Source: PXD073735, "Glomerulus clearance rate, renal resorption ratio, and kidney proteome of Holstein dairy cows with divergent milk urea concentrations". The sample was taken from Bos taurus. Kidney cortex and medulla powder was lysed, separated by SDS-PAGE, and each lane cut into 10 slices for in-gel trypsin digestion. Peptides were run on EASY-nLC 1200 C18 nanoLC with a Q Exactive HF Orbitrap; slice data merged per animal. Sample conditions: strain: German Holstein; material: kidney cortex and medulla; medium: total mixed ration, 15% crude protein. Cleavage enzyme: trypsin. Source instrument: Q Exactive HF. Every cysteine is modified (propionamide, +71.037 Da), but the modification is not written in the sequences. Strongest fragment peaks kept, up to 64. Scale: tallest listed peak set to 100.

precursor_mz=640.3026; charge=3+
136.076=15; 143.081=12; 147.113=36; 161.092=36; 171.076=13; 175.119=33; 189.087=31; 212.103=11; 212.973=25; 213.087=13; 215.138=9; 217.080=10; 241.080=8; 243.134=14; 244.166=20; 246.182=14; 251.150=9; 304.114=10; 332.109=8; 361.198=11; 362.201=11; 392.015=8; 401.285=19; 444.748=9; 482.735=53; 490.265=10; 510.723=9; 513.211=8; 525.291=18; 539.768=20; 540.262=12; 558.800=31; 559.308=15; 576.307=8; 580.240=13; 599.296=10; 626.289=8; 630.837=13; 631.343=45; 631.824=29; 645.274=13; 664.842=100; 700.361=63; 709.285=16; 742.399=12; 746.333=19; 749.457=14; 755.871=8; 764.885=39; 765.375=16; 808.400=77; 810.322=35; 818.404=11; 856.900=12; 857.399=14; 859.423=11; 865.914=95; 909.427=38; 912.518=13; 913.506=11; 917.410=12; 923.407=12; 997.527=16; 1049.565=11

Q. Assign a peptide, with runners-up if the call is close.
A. TSDSEAPDVESREDLIR, confident

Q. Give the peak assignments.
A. 161.092: a2 | 171.076: b2-H2O | 175.119: y1 | 189.087: b2 | 213.087: int. PD | 217.080: int. SE | 304.114: b3 | 332.109: int. DSE | 401.285: y3 | 444.748: y7++ | 558.800: y9++ | 664.842: y11++ | 700.361: y12++ | 755.871: y13-H2O++ | 764.885: y13++ | 808.400: y14++ | 856.900: y15-H2O++ | 857.399: y15-NH3++ | 865.914: y15++ | 909.427: y16++

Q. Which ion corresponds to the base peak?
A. m/z 664.842 represents y11++, namely the last 11 residues (PDVESREDLIR), charge 2+.